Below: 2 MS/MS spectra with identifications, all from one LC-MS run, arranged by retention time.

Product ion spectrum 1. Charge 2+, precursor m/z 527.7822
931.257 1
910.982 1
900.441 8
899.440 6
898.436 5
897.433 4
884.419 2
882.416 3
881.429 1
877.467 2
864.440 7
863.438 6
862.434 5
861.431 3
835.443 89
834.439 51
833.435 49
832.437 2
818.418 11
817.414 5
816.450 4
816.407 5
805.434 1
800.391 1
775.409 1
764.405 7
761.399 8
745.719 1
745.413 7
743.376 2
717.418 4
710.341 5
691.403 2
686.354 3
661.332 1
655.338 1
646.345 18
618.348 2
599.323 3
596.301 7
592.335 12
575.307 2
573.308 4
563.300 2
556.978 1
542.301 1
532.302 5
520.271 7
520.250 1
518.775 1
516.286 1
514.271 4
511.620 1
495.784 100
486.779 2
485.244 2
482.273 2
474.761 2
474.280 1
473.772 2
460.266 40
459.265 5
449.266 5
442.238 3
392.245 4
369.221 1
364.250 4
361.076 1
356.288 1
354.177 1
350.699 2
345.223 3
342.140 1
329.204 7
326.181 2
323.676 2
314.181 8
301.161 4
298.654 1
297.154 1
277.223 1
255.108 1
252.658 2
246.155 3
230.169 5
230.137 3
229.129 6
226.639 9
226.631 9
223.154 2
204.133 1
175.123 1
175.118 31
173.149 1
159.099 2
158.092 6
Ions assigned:
* 175.118 = y1 +R
* 246.155 = y2 +A
* 345.223 = y3 +V
* 459.265 = y4 +N
* 230.137 = y4 2+
* 392.245 = b1 +(tmtpro)-S
* 449.266 = b2 +G
* 596.301 = b3 +M(ox)
* 710.341 = b4 +N
* 158.092 = y1-NH3
* 229.129 = y2-NH3
* 442.238 = y4-NH3
* 542.301 = y5-CH4SO
* 599.323 = y6-CH4SO
* 532.302 = b3-CH4SO
* 646.345 = b4-CH4SO
* 745.413 = b5-CH4SO
* 816.450 = b6-CH4SO
* 862.434 = b6-H2O
* 364.250 = a1
* 495.784 = precursor-CH4SO 2+
* 518.775 = precursor-H2O 2+
ID: (tmtpro)-SGM(ox)NVAR 90%
Molecular formula: C36[13C]7H76N12[15N]2O14S
Protein: Pyruvate kinase PKM (Pkm, P52480)
Species: Mus musculus

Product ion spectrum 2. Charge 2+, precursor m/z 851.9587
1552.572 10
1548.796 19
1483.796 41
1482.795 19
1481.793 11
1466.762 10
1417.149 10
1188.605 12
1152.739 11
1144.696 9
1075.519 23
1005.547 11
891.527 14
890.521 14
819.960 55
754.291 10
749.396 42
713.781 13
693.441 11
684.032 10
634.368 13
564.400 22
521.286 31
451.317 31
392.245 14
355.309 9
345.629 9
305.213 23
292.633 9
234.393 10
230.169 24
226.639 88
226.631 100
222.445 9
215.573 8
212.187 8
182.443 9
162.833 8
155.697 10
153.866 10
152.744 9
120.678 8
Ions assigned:
* 451.317 = y1 +K(tmtpro)
* 564.400 = y2 +I
* 693.441 = y3 +E
* 392.245 = b1 +(tmtpro)-S
* 521.286 = b2 +E
* 634.368 = b3 +I
* 749.396 = b4 +D
* 890.521 = y5-CH4SO
* 1005.547 = y6-CH4SO
* 1075.519 = b7-CH4SO
* 1188.605 = b8-CH4SO
* 819.960 = precursor-CH4SO 2+
* 305.213 = intact tag
* 891.527 = y5-CH4SO isotope
ID: (tmtpro)-SEIDM(ox)NEIK(tmtpro) 98%
Molecular formula: C60[13C]14H125N13[15N]4O25S
Protein: Annexin A1 (Anxa1, P10107)
Species: Mus musculus

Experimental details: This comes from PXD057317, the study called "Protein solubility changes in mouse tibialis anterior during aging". The sample was prepared from Mus musculus. Tissue fractions run on short SDS gels, in-gel trypsin digestion, 18-plex TMT labelling, pooled, basic pH reverse-phase HPLC fractionation, nano C18 LC-MS/MS (90 min) on Orbitrap Exploris 480, data-dependent HCD. Conditions of this sample: material: tibialis anterior muscle; fraction: 42. The protease here was trypsin. Run on Orbitrap Exploris 480, fragmented with HCD.